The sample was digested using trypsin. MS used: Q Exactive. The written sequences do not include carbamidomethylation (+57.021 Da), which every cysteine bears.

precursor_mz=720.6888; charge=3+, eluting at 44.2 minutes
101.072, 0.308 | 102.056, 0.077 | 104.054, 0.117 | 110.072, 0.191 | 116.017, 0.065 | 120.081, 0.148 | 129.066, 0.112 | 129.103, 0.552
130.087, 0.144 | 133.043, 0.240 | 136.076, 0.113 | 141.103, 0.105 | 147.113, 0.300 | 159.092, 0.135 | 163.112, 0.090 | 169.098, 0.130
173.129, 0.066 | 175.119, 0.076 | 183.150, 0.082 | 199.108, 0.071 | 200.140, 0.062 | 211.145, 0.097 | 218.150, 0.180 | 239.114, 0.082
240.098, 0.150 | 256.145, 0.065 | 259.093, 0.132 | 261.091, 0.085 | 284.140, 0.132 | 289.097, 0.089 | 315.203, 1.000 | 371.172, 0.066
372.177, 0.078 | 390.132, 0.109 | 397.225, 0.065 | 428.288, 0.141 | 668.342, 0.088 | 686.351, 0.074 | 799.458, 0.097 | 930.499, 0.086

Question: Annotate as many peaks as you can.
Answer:
m/z 147.113: y1
m/z 218.150: y2
m/z 315.203: y3
m/z 428.288: y4
m/z 799.458: y7
m/z 930.499: y8
m/z 211.145: b2
m/z 397.225: b3
m/z 686.351: b6
m/z 129.103: y1-H2O
m/z 130.087: y1-NH3
m/z 200.140: y2-H2O
m/z 668.342: b6-H2O
m/z 183.150: a2
m/z 141.103: internal PA-CO
m/z 169.098: internal PA
m/z 256.145: internal PW-CO
m/z 259.093: internal EE
m/z 261.091: internal ME
m/z 284.140: internal PW
m/z 289.097: internal CQ
m/z 371.172: internal PWS
m/z 372.177: internal EEL
m/z 390.132: internal MEE
m/z 101.072: Imm-Q
m/z 102.056: Imm-E
m/z 104.054: Imm-M
m/z 133.043: Imm-C(cam)
m/z 159.092: Imm-W

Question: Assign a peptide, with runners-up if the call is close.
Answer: LPWSTTCQQQMEELLPAK (0.99)

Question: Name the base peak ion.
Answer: The peak at m/z 315.203 is assigned to y3, which represents the last 3 residues (PAK), charge 1+.

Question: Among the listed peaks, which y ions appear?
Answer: y1, y2, y3, y4, y7 and y8.

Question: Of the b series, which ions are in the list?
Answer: b2, b3 and b6.